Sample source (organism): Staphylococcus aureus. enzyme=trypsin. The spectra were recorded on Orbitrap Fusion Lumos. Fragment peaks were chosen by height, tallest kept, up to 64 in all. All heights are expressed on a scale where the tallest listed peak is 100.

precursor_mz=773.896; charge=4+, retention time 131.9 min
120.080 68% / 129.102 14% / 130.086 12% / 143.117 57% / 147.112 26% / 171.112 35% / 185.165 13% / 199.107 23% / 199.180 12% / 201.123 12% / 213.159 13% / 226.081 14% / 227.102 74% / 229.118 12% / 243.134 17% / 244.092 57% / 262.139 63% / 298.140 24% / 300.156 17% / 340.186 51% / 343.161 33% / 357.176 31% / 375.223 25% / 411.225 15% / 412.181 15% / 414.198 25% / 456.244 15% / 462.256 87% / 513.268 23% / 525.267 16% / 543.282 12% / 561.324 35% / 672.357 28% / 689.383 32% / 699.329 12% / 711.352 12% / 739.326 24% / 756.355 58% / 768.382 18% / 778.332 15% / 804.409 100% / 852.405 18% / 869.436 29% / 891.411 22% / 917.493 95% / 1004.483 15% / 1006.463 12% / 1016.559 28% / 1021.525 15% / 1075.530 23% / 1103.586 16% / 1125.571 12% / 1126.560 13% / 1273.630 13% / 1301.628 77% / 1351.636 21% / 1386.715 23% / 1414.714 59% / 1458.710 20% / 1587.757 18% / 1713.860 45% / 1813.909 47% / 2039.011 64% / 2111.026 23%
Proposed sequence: AVENVNEIIAPEIIEGEFSVLDQVSIDK and a sodium ion in place of a proton (+21.982 Da), position not fixed by the fragments
Match confidence: fairly high
Competing matches: none
Observed mass: 3091.555 Da
Peak annotations: {"immonium F": 120.080, "y_1-H2O": 129.102, "y_1-NH3": 130.086, "a_2": 143.117, "y_1": 147.112, "b_2": 171.112, "internal VL-CO": 185.165, "internal PE-CO": 199.107, "internal SI": 201.123, "internal VL": 213.159, "internal EN-H2O": 226.081, "internal PE": 227.102, "internal VE": 229.118, "internal EI": 243.134, "internal EN": 244.092, "y_2": 262.139, "internal APE": 298.140, "b_3": 300.156, "internal PEI": 340.186, "internal VEN": 343.161, "internal NEI": 357.176, "y_3": 375.223, "internal IAPE": 411.225, "b_4": 414.198, "internal VNEI": 456.244, "y_4": 462.256, "b_5": 513.268, "y_5": 561.324, "y_6-NH3": 672.357, "y_6": 689.383, "b_7-NH3": 739.326, "b_7": 756.355, "y_7": 804.409, "b_8-NH3": 852.405, "b_8": 869.436, "y_8": 917.493, "y_9": 1016.559, "y_10": 1103.586, "y_14": 1587.757, "b_16": 1713.860, "y_16": 1813.909, "y_19": 2111.026}